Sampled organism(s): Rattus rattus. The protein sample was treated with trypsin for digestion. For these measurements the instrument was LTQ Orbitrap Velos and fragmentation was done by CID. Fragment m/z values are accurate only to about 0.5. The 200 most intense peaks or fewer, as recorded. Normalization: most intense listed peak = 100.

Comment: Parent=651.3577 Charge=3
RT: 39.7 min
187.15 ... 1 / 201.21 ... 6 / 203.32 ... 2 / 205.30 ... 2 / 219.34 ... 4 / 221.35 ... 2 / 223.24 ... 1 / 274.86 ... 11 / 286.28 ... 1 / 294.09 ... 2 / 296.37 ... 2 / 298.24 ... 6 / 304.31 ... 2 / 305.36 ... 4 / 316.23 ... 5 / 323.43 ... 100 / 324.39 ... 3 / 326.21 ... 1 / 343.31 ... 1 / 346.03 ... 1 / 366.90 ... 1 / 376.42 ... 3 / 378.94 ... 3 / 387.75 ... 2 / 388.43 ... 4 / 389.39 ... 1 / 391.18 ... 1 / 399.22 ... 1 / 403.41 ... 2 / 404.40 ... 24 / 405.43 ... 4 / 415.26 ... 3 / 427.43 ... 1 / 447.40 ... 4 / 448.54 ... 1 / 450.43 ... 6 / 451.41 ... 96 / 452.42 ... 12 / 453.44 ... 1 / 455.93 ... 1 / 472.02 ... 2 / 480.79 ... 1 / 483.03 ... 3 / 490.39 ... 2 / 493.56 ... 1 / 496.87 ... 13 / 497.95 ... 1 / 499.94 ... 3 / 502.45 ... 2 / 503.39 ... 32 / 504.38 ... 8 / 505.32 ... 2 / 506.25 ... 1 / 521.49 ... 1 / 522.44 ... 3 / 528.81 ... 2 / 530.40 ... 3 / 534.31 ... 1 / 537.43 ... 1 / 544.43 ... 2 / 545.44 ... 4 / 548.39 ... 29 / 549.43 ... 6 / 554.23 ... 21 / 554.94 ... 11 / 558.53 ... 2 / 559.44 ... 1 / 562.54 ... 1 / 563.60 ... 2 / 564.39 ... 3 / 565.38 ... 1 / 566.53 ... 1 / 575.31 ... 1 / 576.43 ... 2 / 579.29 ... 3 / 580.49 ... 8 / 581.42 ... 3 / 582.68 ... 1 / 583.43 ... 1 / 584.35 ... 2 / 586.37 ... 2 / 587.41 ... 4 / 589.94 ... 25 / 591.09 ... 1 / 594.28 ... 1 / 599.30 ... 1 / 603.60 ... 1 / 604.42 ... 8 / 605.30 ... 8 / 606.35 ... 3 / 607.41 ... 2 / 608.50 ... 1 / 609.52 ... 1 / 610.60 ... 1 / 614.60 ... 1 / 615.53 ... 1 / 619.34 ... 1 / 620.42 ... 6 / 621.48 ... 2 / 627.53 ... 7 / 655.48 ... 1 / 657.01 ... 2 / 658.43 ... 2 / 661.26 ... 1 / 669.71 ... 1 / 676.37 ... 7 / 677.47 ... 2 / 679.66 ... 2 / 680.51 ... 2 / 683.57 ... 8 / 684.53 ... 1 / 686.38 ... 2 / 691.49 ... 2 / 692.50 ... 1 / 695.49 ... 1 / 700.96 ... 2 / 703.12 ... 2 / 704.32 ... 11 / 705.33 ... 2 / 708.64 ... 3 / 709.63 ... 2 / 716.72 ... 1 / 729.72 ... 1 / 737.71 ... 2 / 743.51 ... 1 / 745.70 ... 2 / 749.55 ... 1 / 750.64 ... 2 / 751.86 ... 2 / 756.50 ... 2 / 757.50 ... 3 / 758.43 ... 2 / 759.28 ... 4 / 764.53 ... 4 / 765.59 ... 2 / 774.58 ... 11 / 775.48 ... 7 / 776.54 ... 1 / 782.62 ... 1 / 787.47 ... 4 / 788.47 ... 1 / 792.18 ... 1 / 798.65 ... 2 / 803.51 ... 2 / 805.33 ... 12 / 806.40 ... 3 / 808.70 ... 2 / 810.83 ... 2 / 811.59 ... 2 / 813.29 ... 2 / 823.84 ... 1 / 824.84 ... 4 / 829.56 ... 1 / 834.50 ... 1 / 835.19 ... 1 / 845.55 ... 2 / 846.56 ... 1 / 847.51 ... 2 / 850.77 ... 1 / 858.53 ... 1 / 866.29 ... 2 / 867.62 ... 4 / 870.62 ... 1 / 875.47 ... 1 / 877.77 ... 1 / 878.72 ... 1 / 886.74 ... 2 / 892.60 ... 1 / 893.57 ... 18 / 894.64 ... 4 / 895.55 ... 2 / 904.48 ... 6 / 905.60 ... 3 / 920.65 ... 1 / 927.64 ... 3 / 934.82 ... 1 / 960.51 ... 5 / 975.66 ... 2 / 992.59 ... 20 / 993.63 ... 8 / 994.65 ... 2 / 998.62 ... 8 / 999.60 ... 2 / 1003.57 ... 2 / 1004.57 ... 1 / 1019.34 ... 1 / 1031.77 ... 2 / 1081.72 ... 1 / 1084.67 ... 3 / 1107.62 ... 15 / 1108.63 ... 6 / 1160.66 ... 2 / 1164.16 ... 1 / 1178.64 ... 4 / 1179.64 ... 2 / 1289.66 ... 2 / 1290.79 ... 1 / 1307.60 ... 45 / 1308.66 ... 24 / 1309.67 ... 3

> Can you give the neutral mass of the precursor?
The neutral mass is 1951.051 Da, from (m/z − 1.00728) × 3.

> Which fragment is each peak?
451.41 → y1 +K(itraq8)
548.39 → y2 +P
274.86 → y2(2+)
323.43 → y3(2+) +P
774.58 → y4 +E
845.55 → y5 +A
960.51 → y6 +D
404.40 → b1 +(itraq8)-V
503.39 → b2 +V
604.42 → b3 +T
764.53 → b4 +C(cam)
893.57 → b5 +E
992.59 → b6 +V
496.87 → b6(2+)
1107.62 → b7 +D
554.23 → b7(2+)
1178.64 → b8 +A
589.94 → b8(2+)
1307.60 → b9 +E
756.50 → y4-H2O
757.50 → y4-NH3
1289.66 → b9-H2O
376.42 → a1
405.43 → b1 13C
452.42 → y1 13C
504.38 → b2 13C
549.43 → y2 13C
765.59 → b4 13C
846.56 → y5 13C
894.64 → b5 13C
993.63 → b6 13C
1108.63 → b7 13C
1179.64 → b8 13C
1290.79 → b9-H2O 13C
1308.66 → b9 13C

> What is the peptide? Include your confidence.
(itraq8)-VVTC(cam)EVDAEPPK(itraq8) (secure, 99%)

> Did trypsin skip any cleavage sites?
No missed cleavages.

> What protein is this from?
Catechol-O-methyltransferase domain containing 1 (Comtd1, A0A8I5ZME1, Rattus norvegicus), residues 146 to 157 (not unique: other genes encoding it, 1).

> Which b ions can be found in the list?
b1, b2, b3, b4, b5, b6, b7, b8 and b9.

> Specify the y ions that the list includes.
y1, y2, y3, y4, y5 and y6.